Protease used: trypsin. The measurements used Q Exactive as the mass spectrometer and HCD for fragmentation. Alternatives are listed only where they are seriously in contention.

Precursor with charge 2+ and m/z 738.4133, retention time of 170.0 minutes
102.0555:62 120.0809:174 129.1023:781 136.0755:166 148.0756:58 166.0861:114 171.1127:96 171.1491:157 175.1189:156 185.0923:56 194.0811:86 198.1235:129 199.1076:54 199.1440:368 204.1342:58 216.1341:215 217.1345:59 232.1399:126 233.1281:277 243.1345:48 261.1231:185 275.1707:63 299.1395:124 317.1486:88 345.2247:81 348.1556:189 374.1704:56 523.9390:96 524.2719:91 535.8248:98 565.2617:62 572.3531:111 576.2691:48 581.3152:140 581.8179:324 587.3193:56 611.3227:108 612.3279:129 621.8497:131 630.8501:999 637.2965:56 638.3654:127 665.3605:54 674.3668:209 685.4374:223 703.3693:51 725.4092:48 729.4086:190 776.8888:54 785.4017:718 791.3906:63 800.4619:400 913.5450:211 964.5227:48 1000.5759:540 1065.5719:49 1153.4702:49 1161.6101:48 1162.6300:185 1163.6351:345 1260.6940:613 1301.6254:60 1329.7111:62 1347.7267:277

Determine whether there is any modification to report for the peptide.
No, none.

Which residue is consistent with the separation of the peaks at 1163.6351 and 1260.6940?
Observed difference: 97.0589. Matching residue: proline (P). Residue mass: 97.0528.

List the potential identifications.
  KSPYSIDLNLLGR [0.99]

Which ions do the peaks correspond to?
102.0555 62 ?
120.0809 174 ?
129.1023 781 ?
136.0755 166 imm(Y)
148.0756 58 ?
166.0861 114 ?
171.1127 96 internal LG
171.1491 157 ?
175.1189 156 y1
185.0923 56 internal SP
194.0811 86 ?
198.1235 129 b2-H2O
199.1076 54 b2-NH3
199.1440 368 ?
204.1342 58 ?
216.1341 215 b2
217.1345 59 ?
232.1399 126 y2
233.1281 277 internal PY-CO
243.1345 48 ?
261.1231 185 internal PY
275.1707 63 ?
299.1395 124 ?
317.1486 88 ?
345.2247 81 y3
348.1556 189 internal SPY
374.1704 56 ?
523.9390 96 ?
524.2719 91 ?
535.8248 98 ?
565.2617 62 ?
572.3531 111 y5
576.2691 48 internal PYSID
581.3152 140 ?
581.8179 324 ?
587.3193 56 ?
611.3227 108 ?
612.3279 129 ?
621.8497 131 y11-H2O++
630.8501 999 y11++
637.2965 56 ?
638.3654 127 ?
665.3605 54 y12-H2O++
674.3668 209 y12++
685.4374 223 y6
703.3693 51 ?
725.4092 48 ?
729.4086 190 prec-H2O++
776.8888 54 ?
785.4017 718 ?
791.3906 63 b7
800.4619 400 y7
913.5450 211 y8
964.5227 48 ?
1000.5759 540 y9
1065.5719 49 ?
1153.4702 49 ?
1161.6101 48 ?
1162.6300 185 ?
1163.6351 345 y10
1260.6940 613 y11
1301.6254 60 ?
1329.7111 62 y12-H2O
1347.7267 277 y12

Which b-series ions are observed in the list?
b2 and b7.